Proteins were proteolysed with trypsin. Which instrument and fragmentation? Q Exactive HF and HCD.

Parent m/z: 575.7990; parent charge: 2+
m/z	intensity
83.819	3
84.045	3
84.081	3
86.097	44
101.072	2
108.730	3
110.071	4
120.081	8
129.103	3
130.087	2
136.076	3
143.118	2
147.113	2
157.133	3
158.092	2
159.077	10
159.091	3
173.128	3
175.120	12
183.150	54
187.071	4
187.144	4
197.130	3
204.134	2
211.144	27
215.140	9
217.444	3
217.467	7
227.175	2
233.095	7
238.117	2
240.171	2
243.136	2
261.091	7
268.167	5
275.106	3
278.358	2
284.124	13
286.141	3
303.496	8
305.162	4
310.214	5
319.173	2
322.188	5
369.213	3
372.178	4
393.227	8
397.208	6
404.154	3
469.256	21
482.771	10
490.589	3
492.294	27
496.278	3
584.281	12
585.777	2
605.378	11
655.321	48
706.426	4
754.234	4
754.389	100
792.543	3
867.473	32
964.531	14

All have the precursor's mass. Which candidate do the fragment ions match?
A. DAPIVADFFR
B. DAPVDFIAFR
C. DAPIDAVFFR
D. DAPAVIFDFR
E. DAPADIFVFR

(A)

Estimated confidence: secure
What each peak is:
- 754.389: y6
- 183.150: int(PI-28)
- 655.321: y5
- 86.097: immonium L/I
- 867.473: y7
- 211.144: int(PI)
- 469.256: y3
- 964.531: y8
- 284.124: b3
- 584.281: y4
- 175.120: y1
- 482.771: y8^2
- 159.077: a2
- 120.081: immonium F
- 397.208: b4
- 310.214: int(PIV)
- 322.188: y2
- 187.071: b2
- 305.162: y2-17
- 369.213: a4
- 496.278: b5
- 286.141: int(VAD)
- 158.092: y1-17